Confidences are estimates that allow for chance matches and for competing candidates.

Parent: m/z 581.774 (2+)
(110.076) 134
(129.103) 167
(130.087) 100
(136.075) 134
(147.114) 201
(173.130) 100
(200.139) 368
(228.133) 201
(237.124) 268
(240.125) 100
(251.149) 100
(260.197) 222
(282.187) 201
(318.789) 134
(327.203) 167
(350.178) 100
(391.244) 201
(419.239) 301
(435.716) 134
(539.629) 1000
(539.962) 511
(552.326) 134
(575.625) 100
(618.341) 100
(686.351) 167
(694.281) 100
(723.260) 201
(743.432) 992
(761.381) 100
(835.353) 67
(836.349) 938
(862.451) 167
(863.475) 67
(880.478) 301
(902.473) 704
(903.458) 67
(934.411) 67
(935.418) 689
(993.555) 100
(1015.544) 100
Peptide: NLVIDDC[+57.0215]DAK (strong, 90%)
Modifications: carbamidomethylation on C7
Formula: C47H79N13O19S
Intensity explained: 30%
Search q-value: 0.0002
Measured neutral mass: 1161.533 Da
Annotated peaks:
836.349,y7
935.418,y8
200.139,a2
147.114,y1
228.133,b2
723.260,y6
129.103,y1-H2O
327.203,b3
130.087,y1-NH3

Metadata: The sample is from Actinidia chinensis. Extracellular vesicles (pollensomes) were isolated from the medium of kiwi pollen germinated in vitro and profiled by proteomics. The aim was to characterise the vesicle proteome and its markers such as ALIX homolog. Experimental condition: material: extracellular vesicles from pollen; treatment: germinated pollen; medium: germination medium (10% sucrose, boric acid, calcium nitrate). The sample was digested using trypsin. The spectra were recorded on TripleTOF 6600.